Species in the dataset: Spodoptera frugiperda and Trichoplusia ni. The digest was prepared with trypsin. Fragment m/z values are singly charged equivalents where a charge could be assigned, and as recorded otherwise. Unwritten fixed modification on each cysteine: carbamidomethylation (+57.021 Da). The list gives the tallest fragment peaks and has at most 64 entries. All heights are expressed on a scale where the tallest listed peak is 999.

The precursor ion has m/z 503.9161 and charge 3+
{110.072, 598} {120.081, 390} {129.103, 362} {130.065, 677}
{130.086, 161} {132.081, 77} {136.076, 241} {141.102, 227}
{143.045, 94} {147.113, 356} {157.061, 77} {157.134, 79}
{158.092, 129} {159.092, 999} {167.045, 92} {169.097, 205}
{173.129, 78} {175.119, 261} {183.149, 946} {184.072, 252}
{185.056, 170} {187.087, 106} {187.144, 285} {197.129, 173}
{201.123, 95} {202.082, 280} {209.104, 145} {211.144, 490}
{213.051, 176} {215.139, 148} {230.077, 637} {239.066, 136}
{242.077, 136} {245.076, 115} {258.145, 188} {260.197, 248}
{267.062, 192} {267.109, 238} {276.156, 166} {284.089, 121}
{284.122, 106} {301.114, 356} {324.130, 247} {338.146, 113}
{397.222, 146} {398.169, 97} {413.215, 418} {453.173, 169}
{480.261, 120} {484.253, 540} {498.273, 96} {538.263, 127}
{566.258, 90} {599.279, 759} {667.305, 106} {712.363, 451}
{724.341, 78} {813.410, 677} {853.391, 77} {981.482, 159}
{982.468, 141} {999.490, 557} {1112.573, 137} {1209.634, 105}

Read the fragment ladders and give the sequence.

Precursor m/z = 503.9161, charge = 3+, neutral mass = 1508.726 Da.

y series (read from the C-terminus; start 19.018, water plus a proton):
y1 147.113: +128.095 = K
y2 276.156: +129.043 = E
y3 413.215: +137.059 = H
y4 484.253: +71.038 = A
y5 599.279: +115.026 = D
y6 712.363: +113.084 = L/I
y7 813.410: +101.047 = T
y8 999.490: +186.080 = W
y9 1112.573: +113.083 = L/I
y10 1209.634: +97.061 = P
Final y -> MH+: 300.10 = an unread stretch

b ladder, starting at 1.007 for a proton, read from the N-terminus:
b2 230.077: +229.070 = tentatively D + N, order unknown
b3 301.114: +71.037 = A
b4 398.169: +97.055 = P

That gives <gap 229.070>APLWTLDAHEK; these steps do not settle the rest. L = Leu or Ile.

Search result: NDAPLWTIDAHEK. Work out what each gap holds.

ND weighs 229.070, for the gap of 229.070.
The whole peptide comes to 1508.726 Da, against 1508.726 measured.

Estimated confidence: 99%
Assignments: H immonium = 110.072; y1-H2O = 129.103; y1-NH3 = 130.086; internal-AP-CO = 141.102; y1 = 147.113; W immonium = 159.092; internal-AP = 169.097; internal-PL-CO = 183.149; internal-TI-CO = 187.144; internal-TI-H2O = 197.129; a2 = 202.082; internal-AH = 209.104; internal-PL = 211.144; b2-NH3 = 213.051; internal-TI = 215.139; b2 = 230.077; y2-H2O = 258.145; internal-HE = 267.109; y2 = 276.156; b3-NH3 = 284.089; internal-DAP = 284.122; b3 = 301.114; internal-DAH = 324.130; internal-AHE = 338.146; internal-PLW = 397.222; b4 = 398.169; y3 = 413.215; internal-DAHE = 453.173; y4 = 484.253; internal-PLWT = 498.273; y5 = 599.279; y6 = 712.363; y7 = 813.410; y8-H2O = 981.482; y8-NH3 = 982.468; y8 = 999.490; y9 = 1112.573; y10 = 1209.634